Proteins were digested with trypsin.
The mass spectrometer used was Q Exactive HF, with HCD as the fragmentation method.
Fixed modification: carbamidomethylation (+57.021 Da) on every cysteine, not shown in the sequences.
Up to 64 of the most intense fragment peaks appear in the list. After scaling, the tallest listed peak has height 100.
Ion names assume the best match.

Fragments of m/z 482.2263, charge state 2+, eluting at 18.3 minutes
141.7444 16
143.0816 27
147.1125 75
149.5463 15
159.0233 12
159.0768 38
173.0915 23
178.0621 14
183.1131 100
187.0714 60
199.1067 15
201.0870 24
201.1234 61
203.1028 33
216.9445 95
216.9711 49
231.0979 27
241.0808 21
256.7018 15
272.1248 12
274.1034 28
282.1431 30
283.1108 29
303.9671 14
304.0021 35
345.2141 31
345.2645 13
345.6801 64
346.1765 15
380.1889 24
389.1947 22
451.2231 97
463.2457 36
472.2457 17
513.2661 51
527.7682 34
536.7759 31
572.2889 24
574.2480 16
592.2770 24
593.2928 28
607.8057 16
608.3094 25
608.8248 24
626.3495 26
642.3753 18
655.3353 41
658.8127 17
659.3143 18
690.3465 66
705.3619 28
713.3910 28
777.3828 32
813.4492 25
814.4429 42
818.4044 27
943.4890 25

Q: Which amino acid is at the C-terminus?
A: K = lysine.

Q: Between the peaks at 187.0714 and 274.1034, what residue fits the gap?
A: The peaks are 87.0320 apart, matching serine (S) with residue mass 87.0320.

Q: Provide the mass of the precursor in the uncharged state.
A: From (m/z − 1.00728) × 2 we get 962.438 Da.

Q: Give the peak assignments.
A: 147.1125: y(1), 159.0768: a(2), 187.0714: b(2), 274.1034: b(3), 345.6801: y(6)(2+), 380.1889: y(7)-18(2+), 389.1947: y(7)(2+), 593.2928: y(5), 626.3495: y(6)-64, 690.3465: y(6), 777.3828: y(7)

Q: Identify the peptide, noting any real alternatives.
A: DASPVM(+15.99)AEK
Estimated confidence: 95%
Runners-up: none

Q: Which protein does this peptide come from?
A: Microtubule-associated protein (MAP2, F1MEW3), residues 1177 to 1185.

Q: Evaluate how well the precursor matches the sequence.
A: The mass error is +0.2 ppm, as the calculated m/z is 482.2262.

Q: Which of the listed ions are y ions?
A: y1, y5, y6 and y7.